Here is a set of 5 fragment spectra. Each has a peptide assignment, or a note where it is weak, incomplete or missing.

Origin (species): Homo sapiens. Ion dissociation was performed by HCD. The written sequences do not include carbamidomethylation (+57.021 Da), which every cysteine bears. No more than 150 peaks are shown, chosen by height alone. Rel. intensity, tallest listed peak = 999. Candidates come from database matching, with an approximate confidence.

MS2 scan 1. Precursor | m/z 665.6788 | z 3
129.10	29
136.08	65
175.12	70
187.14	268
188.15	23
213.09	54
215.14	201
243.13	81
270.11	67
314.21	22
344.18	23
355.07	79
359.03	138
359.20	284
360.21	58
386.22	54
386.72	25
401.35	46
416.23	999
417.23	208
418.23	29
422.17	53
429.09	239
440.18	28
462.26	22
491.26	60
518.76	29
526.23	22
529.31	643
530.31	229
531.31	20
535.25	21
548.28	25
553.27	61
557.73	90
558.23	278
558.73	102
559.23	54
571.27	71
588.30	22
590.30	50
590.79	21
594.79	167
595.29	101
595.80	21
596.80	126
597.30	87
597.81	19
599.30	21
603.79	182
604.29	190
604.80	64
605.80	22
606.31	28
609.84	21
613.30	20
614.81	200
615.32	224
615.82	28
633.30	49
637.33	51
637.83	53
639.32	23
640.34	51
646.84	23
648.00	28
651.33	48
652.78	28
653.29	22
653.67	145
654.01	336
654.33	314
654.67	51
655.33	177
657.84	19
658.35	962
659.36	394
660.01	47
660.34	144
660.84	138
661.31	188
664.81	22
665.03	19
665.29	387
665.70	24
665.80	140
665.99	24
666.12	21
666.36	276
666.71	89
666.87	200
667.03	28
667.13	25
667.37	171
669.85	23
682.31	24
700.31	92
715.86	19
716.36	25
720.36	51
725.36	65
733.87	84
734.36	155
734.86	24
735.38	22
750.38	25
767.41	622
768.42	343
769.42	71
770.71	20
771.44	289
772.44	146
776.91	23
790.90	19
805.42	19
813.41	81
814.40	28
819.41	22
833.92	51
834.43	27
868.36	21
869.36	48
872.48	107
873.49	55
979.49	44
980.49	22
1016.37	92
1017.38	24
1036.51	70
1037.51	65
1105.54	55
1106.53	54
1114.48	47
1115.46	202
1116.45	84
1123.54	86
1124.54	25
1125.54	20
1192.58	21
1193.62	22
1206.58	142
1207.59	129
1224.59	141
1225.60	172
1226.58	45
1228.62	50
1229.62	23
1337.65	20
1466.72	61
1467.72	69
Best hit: KAQYYLPDGSTIEIGPSR, probability 0.99
Fragment annotation:
136.08: Y immonium
175.12: y1
187.14: internal TI-CO
188.15: internal TI-CO 13C
213.09: internal PD
215.14: internal TI
243.13: internal IE
270.11: internal PDG
344.18: internal TIE
359.20: y3
360.21: y3 13C
386.22: y7++
386.72: y7++ 13C
416.23: y4
417.23: y4 13C
418.23: y4 13C2
491.26: b4
518.76: b9++
526.23: internal AQYY
529.31: y5
530.31: y5 13C
531.31: y5 13C2
553.27: b10-H2O++
571.27: internal PDGSTI
599.30: y16+++
603.79: b11-H2O++
604.29: b11-H2O++ 13C
604.80: b11-H2O++ 13C2
614.81: y12++
615.32: y12++ 13C
615.82: y12++ 13C2
640.34: y6-H2O
654.33: b5
655.33: b5 13C
658.35: y6
659.36: y6 13C
733.87: b13++
750.38: b6-NH3
767.41: b6
768.42: b6 13C
769.42: b6 13C2
771.44: y7
772.44: y7 13C
872.48: y8
873.49: y8 13C
979.49: b8
980.49: b8 13C
1036.51: b9
1037.51: b9 13C
1105.54: b10-H2O
1123.54: b10
1124.54: b10 13C
1125.54: b10 13C2
1206.58: b11-H2O
1207.59: b11-H2O 13C
1224.59: b11
1225.60: b11 13C
1228.62: y12
1229.62: y12 13C
1466.72: b13
1467.72: b13 13C

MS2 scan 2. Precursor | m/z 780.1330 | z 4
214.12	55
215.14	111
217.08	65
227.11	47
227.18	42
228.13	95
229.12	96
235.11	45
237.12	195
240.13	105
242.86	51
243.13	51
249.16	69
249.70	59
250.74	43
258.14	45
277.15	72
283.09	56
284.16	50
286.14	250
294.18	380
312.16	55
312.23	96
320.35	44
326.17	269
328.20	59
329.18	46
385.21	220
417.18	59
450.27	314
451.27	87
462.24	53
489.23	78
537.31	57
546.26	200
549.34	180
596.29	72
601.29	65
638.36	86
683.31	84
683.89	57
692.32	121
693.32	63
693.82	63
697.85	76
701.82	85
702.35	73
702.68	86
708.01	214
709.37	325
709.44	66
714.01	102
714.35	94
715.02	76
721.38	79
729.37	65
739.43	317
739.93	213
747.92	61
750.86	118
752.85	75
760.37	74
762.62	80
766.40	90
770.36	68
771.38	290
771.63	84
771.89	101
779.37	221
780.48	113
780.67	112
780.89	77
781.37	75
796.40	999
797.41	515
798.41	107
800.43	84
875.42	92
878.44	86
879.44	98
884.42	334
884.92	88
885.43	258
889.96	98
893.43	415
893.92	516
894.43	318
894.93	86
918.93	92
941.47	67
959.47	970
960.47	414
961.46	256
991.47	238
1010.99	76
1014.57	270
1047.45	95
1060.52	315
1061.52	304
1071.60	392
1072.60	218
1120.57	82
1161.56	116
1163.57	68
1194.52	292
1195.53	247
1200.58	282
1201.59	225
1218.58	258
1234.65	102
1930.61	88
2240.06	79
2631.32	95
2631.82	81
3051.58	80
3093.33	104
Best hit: [+43.0058]-EEEDKKEDVGTVVGIDLGTTYSCVGVFK, probability 0.90
Fragment annotation:
240.13: internal VGT-H2O
258.14: internal VGT
277.15: y2-NH3
286.14: internal GID
294.18: y2
385.21: internal VGID
450.27: y4
451.27: y4 13C
549.34: y5
596.29: b16+++
701.82: b12++
709.37: y6
771.38: y14-H2O++
796.40: y7
797.41: y7 13C
798.41: y7 13C2
893.92: b16++
894.43: b16++ 13C
894.93: b16++ 13C2
941.47: y8-H2O
959.47: y8
960.47: y8 13C
1060.52: y9
1061.52: y9 13C
1161.56: y10
1200.58: y11-H2O
1201.59: y11-H2O 13C
1218.58: y11

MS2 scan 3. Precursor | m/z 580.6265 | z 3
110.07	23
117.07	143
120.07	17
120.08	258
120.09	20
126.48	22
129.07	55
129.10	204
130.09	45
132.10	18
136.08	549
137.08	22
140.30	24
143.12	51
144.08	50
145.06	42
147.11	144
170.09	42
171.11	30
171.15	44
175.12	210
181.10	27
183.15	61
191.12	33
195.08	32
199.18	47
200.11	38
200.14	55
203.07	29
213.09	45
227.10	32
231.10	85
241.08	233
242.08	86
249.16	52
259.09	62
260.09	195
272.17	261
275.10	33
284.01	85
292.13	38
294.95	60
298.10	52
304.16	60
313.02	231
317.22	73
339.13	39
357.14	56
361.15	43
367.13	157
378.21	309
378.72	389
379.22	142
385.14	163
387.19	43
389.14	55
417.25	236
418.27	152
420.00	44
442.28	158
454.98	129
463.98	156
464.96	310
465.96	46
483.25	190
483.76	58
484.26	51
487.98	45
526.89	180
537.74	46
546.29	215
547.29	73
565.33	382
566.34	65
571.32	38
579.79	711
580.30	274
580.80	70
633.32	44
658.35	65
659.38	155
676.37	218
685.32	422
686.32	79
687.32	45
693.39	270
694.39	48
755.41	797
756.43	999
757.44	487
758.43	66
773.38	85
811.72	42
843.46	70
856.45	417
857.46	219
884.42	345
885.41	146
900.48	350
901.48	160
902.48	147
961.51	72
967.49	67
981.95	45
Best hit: [+42.0106]-TQPGREEGSPLELER, probability 0.99
Fragment annotation:
175.12: y1
304.16: y2
378.72: y6++
379.22: y6++ 13C
417.25: y3
546.29: y4
659.38: y5
756.43: y6
757.44: y6 13C
843.46: y7
900.48: y8
901.48: y8 13C
902.48: y8 13C2

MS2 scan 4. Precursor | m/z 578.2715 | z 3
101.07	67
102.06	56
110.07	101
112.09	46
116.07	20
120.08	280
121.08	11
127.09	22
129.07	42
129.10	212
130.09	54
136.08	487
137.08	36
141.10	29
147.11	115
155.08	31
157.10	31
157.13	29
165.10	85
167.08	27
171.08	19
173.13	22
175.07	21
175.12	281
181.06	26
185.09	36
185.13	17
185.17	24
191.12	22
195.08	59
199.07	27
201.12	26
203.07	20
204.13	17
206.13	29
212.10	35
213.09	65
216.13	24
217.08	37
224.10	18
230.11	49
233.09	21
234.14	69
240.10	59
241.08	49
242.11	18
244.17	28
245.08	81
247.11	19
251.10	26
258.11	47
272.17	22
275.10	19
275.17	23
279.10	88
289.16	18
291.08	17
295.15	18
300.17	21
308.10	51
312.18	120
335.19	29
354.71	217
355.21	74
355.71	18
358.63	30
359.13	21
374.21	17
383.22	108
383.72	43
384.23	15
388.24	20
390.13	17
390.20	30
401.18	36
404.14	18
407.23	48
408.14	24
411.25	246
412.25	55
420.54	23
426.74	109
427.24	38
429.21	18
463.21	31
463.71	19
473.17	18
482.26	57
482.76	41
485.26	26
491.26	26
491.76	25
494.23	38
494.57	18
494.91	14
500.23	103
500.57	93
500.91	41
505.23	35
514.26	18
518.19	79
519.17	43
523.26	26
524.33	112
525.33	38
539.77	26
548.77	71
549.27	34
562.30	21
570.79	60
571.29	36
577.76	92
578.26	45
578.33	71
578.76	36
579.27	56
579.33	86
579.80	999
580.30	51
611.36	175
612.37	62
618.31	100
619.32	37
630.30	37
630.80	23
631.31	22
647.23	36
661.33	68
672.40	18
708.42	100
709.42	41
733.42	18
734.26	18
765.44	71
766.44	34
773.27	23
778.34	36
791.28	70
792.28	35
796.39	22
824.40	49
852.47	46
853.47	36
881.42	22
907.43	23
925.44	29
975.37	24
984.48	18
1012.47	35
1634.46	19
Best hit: SKQ[+0.9840]EYDESGPSIVHR, probability 0.55; alternatively SKQEYDESGPSIVHR with an M+1 precursor, probability 0.35
Fragment annotation for the first candidate:
102.06: E immonium
110.07: H immonium
112.09: R-NH3 immonium
127.09: internal GP-CO
136.08: Y immonium
137.08: Y immonium 13C
155.08: internal GP
157.10: internal PS-CO
167.08: internal PS-H2O
173.13: internal SI-CO
175.12: y1
185.09: internal PS
199.07: internal ES-H2O
201.12: internal SI
206.13: y3++
216.13: b2
217.08: internal ES
224.10: internal SGP-H2O
242.11: internal SGP
245.08: internal DE
251.10: internal YD-CO
279.10: internal YD
295.15: y2-NH3
312.18: y2
354.71: y6++
355.21: y6++ 13C
355.71: y6++ 13C2
374.21: y7-H2O++
383.22: y7++
383.72: y7++ 13C
384.23: y7++ 13C2
390.13: internal EYD-H2O
408.14: internal EYD
411.25: y3
412.25: y3 13C
426.74: y8++
427.24: y8++ 13C
482.26: y9-H2O++
482.76: y9-H2O++ 13C
491.26: y9++
491.76: y9++ 13C
524.33: y4
525.33: y4 13C
539.77: y10-H2O++
548.77: y10++
549.27: y10++ 13C
611.36: y5
612.37: y5 13C
630.30: y11++
630.80: y11++ 13C
631.31: y11++ 13C2
708.42: y6
709.42: y6 13C
765.44: y7
766.44: y7 13C
852.47: y8
853.47: y8 13C

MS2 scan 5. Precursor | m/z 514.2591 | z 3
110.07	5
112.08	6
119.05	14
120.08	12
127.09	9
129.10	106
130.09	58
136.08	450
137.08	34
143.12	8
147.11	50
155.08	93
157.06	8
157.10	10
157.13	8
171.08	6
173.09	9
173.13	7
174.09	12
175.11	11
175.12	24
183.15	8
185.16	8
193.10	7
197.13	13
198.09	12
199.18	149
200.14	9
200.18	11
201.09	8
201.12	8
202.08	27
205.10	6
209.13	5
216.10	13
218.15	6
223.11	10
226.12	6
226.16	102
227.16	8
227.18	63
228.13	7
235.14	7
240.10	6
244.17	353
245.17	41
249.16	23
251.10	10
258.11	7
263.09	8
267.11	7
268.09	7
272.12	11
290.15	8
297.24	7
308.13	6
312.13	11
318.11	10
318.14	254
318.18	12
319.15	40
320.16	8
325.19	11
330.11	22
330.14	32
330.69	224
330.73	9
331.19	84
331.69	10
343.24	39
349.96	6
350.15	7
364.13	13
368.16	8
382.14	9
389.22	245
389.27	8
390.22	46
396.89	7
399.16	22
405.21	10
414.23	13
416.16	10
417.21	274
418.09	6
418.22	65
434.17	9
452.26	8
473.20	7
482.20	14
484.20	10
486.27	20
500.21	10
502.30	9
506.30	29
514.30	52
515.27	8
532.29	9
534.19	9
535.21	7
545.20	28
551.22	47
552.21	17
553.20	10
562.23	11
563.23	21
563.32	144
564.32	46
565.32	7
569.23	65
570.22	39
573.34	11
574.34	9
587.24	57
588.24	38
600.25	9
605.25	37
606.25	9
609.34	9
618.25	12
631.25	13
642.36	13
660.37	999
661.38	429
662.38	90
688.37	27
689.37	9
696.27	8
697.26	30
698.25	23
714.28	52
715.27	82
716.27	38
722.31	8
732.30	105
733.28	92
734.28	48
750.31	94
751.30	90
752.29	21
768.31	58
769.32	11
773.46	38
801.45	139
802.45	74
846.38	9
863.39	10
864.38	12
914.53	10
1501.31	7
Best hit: NSQSTSYLPGYVPK, probability 0.99
Fragment annotation:
127.09: internal PG-CO
129.10: y1-H2O
130.09: y1-NH3
136.08: Y immonium
137.08: Y immonium 13C
147.11: y1
155.08: internal PG
174.09: a2
197.13: internal VP
198.09: internal SQ-H2O
202.08: b2
216.10: internal SQ
223.11: internal SY-CO
226.16: y2-H2O
227.16: y2-H2O 13C
244.17: y2
245.17: y2 13C
251.10: internal SY
312.13: b3-H2O
318.14: internal PGY
319.15: internal PGY 13C
330.14: b3
330.69: y6++
331.19: y6++ 13C
331.69: y6++ 13C2
343.24: y3
399.16: b4-H2O
417.21: internal PGYV
418.22: internal PGYV 13C
500.21: b5-H2O
506.30: y4
563.32: y5
564.32: y5 13C
565.32: y5 13C2
587.24: b6-H2O
588.24: b6-H2O 13C
605.25: b6
660.37: y6
661.38: y6 13C
662.38: y6 13C2
750.31: b7-H2O
768.31: b7
769.32: b7 13C
773.46: y7
863.39: b8-H2O
864.38: b8-NH3